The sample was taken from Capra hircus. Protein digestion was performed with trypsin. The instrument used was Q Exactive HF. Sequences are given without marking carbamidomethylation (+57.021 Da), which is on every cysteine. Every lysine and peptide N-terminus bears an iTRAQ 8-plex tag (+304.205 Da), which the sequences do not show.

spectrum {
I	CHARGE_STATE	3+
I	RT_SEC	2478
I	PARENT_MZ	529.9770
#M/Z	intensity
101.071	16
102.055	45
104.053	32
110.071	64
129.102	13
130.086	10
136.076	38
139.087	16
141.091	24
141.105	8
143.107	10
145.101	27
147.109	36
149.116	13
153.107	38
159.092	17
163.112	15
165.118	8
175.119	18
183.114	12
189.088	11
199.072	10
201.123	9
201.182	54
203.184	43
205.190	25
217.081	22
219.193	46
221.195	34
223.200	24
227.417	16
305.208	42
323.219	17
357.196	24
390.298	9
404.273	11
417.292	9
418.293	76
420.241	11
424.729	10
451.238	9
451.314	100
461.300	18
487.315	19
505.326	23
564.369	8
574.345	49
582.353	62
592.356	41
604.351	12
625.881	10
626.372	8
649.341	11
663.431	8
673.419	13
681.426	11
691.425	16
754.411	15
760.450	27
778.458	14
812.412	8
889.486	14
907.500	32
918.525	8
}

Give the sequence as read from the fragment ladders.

With a charge of 3+, the precursor at m/z 529.9770 amounts to 1586.909 Da as a neutral molecule.

y ions in order from the C-terminus, measured from water plus a proton (19.018):
y1 451.314: +432.296 = K(+304.21)
y2 582.353: +131.039 = M
y3 681.426: +99.073 = V
Last y ion to whole peptide (MH+): 906.49 = an unread stretch

With a proton (1.007) as the starting point, the b ladder from the N-terminus reads:
b1 418.293: +417.286 = L/I with the terminal +304.21
b2 505.326: +87.033 = S
b3 592.356: +87.030 = S
b4 691.425: +99.069 = V
b5 778.458: +87.033 = S
b6 907.500: +129.042 = E
Between the last b ion and the whole peptide (MH+ - H2O): 662.41 = an unread stretch

We match the spectrum to ISSVSEVMK, calculated mass 1586.916 Da. Telling L from I takes more than these masses.

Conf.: near certain, 99%
Fragment assignments: 451.314 (y(1)) | 582.353 (y(2)) | 681.426 (y(3)) | 418.293 (b(1)) | 505.326 (b(2)) | 592.356 (b(3)) | 691.425 (b(4)) | 778.458 (b(5)) | 907.500 (b(6)) | 487.315 (b(2)-H2O) | 574.345 (b(3)-H2O) | 673.419 (b(4)-H2O) | 760.450 (b(5)-H2O) | 889.486 (b(6)-H2O) | 390.298 (a(1)) | 564.369 (a(3)) | 663.431 (a(4)) | 102.055 (imm(E)) | 104.053 (imm(M))